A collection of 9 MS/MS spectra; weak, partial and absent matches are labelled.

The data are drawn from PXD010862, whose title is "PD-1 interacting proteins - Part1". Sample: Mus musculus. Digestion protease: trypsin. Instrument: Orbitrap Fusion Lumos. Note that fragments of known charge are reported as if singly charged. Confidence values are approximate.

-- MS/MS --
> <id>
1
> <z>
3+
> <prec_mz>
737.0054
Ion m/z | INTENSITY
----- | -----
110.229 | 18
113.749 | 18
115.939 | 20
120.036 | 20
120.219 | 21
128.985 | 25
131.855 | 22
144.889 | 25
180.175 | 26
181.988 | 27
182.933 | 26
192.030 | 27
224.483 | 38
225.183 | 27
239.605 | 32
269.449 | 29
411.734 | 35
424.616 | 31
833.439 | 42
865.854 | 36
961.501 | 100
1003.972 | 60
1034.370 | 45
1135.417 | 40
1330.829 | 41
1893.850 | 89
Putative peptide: SDLEM[+15.9949]QYETLQEELMALK with a sodium ion in place of a proton (+21.982 Da) (unlocalised)
Certainty: possible
Fragment assignments: [(833.439, "y7"), (961.501, "y8"), (1893.850, "y15"), (1003.972, "y16(2+)"), (1034.370, "b8"), (1135.417, "b9")]

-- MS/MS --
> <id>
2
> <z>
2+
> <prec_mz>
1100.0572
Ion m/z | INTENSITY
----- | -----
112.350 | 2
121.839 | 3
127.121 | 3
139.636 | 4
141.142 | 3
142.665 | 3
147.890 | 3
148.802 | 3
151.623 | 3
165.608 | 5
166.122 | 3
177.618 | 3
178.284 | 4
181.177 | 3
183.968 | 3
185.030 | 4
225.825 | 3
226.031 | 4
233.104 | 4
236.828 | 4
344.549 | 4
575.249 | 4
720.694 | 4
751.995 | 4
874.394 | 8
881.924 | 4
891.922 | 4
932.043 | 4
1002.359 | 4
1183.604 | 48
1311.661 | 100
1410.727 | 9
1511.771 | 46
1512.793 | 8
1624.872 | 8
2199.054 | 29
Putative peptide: IM[+15.9949]DQAITVGAPVIGLNDS[+27.9949]GGAR
Certainty: unlikely
Fragment assignments: [(874.394, "y9"), (1183.604, "y12"), (1311.661, "y14"), (1410.727, "y15"), (1511.771, "y16"), (1624.872, "y17"), (575.249, "b5")]

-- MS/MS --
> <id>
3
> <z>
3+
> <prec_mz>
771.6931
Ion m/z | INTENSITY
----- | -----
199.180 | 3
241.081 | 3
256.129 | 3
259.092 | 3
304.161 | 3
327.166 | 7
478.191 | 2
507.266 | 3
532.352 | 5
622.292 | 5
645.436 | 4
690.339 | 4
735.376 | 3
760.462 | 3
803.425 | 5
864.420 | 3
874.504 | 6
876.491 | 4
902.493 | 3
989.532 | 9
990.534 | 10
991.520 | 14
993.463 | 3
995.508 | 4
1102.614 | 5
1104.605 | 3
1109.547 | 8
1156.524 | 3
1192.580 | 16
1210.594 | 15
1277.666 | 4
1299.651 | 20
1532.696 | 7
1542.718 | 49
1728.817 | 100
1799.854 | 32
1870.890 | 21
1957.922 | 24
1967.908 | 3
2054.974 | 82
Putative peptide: none found

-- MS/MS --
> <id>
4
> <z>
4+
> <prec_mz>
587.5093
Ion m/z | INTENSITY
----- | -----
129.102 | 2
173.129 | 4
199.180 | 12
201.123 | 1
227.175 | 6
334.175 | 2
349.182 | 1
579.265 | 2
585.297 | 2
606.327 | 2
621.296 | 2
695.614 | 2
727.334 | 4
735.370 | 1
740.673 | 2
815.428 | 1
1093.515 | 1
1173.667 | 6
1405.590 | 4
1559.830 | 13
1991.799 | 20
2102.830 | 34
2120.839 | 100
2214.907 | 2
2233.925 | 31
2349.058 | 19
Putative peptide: LLEGEDAHLSSSQFSSGSQSSR + a potassium ion in place of a proton (+37.956 Da) (site open)
Certainty: possible
Fragment assignments: [(349.182, "y3"), (621.296, "y6"), (579.265, "y11(2+)"), (1991.799, "y19"), (2120.839, "y20"), (2233.925, "y21"), (227.175, "b2"), (1405.590, "b13"), (2102.830, "y20-H2O"), (199.180, "a2"), (173.129, "internal-LS-CO"), (201.123, "internal-LS")]

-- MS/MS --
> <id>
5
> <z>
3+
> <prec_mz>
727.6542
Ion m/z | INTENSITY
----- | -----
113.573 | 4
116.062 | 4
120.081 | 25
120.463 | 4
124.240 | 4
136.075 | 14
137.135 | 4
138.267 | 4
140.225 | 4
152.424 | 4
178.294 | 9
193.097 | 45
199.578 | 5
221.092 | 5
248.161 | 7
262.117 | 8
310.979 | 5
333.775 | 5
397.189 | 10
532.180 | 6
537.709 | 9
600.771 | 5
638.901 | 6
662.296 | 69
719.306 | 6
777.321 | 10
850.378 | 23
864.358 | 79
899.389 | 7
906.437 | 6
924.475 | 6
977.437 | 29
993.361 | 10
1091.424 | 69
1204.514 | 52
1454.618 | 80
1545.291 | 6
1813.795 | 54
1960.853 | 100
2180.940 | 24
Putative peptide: GYFNEELSEILSDPSDDTK plus a sodium ion in place of a proton (+21.982 Da), site not determined
Certainty: probable
Source protein: Desmoplakin (Dsp, E9Q557)
Species: Mus musculus
Fragment assignments: [(248.161, "y2"), (662.296, "y6"), (777.321, "y7"), (864.358, "y8"), (977.437, "y9"), (850.378, "y15(2+)"), (1813.795, "y16"), (1960.853, "y17"), (221.092, "b2"), (1091.424, "b9"), (1204.514, "b10"), (193.097, "a2"), (2180.940, "precursor"), (262.117, "internal-FN"), (120.081, "immonium F"), (136.075, "immonium Y")]

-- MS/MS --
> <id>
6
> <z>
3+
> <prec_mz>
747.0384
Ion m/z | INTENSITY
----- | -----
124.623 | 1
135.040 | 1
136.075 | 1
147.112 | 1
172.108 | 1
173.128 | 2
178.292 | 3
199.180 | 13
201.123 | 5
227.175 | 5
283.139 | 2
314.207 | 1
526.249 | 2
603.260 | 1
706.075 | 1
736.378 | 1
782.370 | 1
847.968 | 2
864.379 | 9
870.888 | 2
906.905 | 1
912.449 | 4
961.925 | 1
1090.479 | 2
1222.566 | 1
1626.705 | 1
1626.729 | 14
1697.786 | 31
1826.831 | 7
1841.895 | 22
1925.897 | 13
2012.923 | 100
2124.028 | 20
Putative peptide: LISVEPRPEQPEPDFQSS[+27.9949]R
Certainty: unlikely
Runners-up: LISVEPRPEQPEPDFQS[+27.9949]SR - unlikely
The doubt is over which residue is modified.
Fragment assignments (top candidate): [(864.379, "y7"), (1090.479, "y9"), (1697.786, "y14"), (1826.831, "y15"), (1925.897, "y16"), (2012.923, "y17"), (227.175, "b2"), (314.207, "b3"), (199.180, "a2"), (173.128, "internal-IS-CO"), (201.123, "internal-IS")]

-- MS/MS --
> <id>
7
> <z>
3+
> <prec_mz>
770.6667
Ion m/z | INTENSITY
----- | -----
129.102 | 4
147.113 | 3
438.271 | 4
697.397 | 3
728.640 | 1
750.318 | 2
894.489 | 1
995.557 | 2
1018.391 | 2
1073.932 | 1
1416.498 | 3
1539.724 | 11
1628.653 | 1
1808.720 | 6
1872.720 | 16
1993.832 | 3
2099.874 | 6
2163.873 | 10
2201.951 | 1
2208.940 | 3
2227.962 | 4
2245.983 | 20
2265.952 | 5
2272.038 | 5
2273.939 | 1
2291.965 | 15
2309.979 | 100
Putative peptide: TSQNSELNNM[+15.9949]QDLVEDYKK plus a calcium ion in place of two protons (+37.947 Da), site not determined
Certainty: possible
Fragment assignments: [(147.113, "y1"), (438.271, "y3"), (894.489, "y7"), (1993.832, "y16"), (2208.940, "y18"), (1416.498, "b12"), (1628.653, "b14"), (1872.720, "b16"), (2163.873, "b18"), (129.102, "y1-H2O"), (1808.720, "b16-CH4SO"), (2099.874, "b18-CH4SO"), (1073.932, "b18-NH3(2+)"), (2309.979, "precursor")]

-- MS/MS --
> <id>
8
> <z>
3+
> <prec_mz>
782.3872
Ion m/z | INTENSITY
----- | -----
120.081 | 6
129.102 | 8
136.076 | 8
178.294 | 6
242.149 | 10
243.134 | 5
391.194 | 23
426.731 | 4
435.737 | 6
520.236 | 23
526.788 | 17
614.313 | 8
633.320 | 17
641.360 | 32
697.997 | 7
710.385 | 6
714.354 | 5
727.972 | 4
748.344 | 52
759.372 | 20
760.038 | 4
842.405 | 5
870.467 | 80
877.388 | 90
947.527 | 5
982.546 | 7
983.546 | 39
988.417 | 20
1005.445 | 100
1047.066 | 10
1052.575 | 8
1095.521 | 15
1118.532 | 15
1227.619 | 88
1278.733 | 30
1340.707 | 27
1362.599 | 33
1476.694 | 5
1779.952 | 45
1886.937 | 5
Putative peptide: IRELETQIS[+27.9949]ELQEDLESER
Certainty: likely
Fragment assignments: [(391.194, "y3"), (520.236, "y4"), (633.320, "y5"), (748.344, "y6"), (877.388, "y7"), (1005.445, "y8"), (1118.532, "y9"), (1362.599, "y11"), (641.360, "b5"), (870.467, "b7"), (435.737, "b7(2+)"), (983.546, "b8"), (1227.619, "b10"), (614.313, "b10(2+)"), (1340.707, "b11"), (988.417, "y8-NH3"), (426.731, "b7-H2O(2+)"), (242.149, "internal-QI"), (243.134, "internal-EL")]

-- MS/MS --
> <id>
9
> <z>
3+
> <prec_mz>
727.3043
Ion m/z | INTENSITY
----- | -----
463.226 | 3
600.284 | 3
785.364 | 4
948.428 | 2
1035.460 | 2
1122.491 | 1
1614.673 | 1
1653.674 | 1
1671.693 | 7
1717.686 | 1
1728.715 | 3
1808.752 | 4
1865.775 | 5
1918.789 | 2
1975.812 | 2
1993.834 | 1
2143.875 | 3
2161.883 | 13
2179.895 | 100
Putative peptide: GEQH[+57.0215]GSSSGSSSSYGQHGSGSR
Certainty: unlikely
Runners-up: [+57.0215]-GEQHGSSSGSSSSYGQHGSGSR - unlikely
The doubt is over which residue is modified.
Fragment assignments (top candidate): [(463.226, "y5"), (600.284, "y6"), (785.364, "y8"), (948.428, "y9"), (1035.460, "y10"), (1122.491, "y11"), (1614.673, "y17"), (1671.693, "y18"), (1865.775, "y19"), (1993.834, "y20"), (1717.686, "b17"), (1653.674, "y18-H2O"), (1975.812, "y20-H2O"), (2179.895, "precursor")]